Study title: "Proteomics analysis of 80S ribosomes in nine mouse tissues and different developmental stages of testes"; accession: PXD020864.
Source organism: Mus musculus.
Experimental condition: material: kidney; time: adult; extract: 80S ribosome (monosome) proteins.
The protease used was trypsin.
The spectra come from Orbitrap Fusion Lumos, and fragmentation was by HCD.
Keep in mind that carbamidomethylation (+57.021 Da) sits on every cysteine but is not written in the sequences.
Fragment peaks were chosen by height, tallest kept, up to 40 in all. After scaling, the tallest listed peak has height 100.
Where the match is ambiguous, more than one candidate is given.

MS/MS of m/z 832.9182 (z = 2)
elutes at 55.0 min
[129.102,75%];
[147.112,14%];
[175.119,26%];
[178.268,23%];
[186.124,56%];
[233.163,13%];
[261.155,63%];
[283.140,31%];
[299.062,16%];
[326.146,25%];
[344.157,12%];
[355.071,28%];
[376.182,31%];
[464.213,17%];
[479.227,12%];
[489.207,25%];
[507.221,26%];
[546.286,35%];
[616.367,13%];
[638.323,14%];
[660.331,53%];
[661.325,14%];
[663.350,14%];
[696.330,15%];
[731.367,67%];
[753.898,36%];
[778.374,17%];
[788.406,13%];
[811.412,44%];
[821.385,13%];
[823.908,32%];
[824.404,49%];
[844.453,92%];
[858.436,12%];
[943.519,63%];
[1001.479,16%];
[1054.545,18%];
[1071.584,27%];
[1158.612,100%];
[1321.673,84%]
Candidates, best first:
#1 LFEASVETGDRVWR, fairly high
Mods: none
Elemental formula: C74H113N21O23
Precursor error: -6.0 ppm
Bond coverage: 5 of 13
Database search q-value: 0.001
Protein match: Cytosol aminopeptidase (Lap3, Q9CPY7)
Residues: 418-431
Precursor neutral mass: 1663.822 Da
Order taken from the database: L1-F2, A4-T8, G9-D10, R11-W13
Ion assignments:
| m/z | ion |
|---|---|
| 175.119 | y1 |
| 233.163 | a2 |
| 261.155 | b2 |
| 616.367 | y4 |
| 638.323 | y11 2+ |
| 788.406 | y6 |
| 823.908 | prec-H2O 2+ |
| 824.404 | prec-NH3 2+ |
| 1001.479 | y8-NH3 |